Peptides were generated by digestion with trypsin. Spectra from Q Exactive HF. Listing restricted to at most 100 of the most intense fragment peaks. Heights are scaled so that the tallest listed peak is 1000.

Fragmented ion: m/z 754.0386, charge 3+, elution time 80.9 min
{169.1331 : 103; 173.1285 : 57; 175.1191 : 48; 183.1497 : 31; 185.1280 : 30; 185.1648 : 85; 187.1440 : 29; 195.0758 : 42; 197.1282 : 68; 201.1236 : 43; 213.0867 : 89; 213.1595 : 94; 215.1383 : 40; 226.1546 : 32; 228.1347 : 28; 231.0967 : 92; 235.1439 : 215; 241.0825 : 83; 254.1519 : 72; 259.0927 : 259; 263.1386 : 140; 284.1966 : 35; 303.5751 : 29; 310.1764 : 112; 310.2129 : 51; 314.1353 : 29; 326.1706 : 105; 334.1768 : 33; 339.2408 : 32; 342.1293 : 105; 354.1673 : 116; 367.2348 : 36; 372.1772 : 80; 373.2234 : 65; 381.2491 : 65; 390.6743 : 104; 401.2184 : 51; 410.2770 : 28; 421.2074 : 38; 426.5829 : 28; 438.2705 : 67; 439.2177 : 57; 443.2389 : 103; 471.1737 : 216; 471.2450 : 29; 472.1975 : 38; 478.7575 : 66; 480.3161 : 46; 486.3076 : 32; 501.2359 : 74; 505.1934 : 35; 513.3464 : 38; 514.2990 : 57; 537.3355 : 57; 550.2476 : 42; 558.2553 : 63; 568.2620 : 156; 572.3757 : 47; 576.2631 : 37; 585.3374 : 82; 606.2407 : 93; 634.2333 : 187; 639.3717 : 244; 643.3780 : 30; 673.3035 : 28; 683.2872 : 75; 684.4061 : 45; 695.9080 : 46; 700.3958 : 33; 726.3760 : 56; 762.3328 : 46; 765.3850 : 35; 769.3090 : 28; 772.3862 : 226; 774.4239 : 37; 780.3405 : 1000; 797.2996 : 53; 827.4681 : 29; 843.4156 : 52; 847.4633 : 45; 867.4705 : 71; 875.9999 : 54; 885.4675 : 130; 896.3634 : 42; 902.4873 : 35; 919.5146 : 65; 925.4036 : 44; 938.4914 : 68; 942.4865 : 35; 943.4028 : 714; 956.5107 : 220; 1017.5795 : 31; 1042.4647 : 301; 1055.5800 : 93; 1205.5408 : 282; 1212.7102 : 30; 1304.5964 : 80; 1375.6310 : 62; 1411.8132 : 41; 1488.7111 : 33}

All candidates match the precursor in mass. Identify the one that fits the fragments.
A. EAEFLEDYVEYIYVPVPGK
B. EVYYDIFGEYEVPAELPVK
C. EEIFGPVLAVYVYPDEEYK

Answer: C
Count the b and y ions that match: 0 for A, 0 for B and 20 for C.

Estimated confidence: 0.99
Peak annotations: 169.1331 internal-PV-CO, 185.1280 internal-LA, 185.1648 internal-VL-CO, 197.1282 internal-PV, 213.0867 internal-PD, 213.1595 internal-VL, 231.0967 a2, 235.1439 internal-VY-CO, 241.0825 b2-H2O, 254.1519 internal-GPV, 259.0927 b2, 263.1386 internal-VY, 284.1966 internal-VLA, 310.1764 y2, 310.2129 internal-PVL, 334.1768 internal-AVY, 342.1293 internal-PDE, 354.1673 b3-H2O, 367.2348 internal-GPVL, 372.1772 b3, 381.2491 internal-PVLA, 390.6743 y6^2, 401.2184 internal-FGPV, 421.2074 y3-H2O, 439.2177 y3, 471.1737 internal-PDEE, 472.1975 y7^2, 480.3161 internal-PVLAV, 501.2359 b4-H2O, 505.1934 internal-YPDE, 550.2476 y4-H2O, 558.2553 b5-H2O, 568.2620 y4, 576.2631 b5, 634.2333 internal-PDEEY, 643.3780 internal-PVLAVY, 683.2872 y5, 762.3328 y6-H2O, 772.3862 b7, 780.3405 y6, 867.4705 b8-H2O, 885.4675 b8, 925.4036 y7-H2O, 938.4914 b9-H2O, 943.4028 y7, 956.5107 b9, 1042.4647 y8, 1055.5800 b10, 1205.5408 y9, 1304.5964 y10, 1375.6310 y11, 1488.7111 y12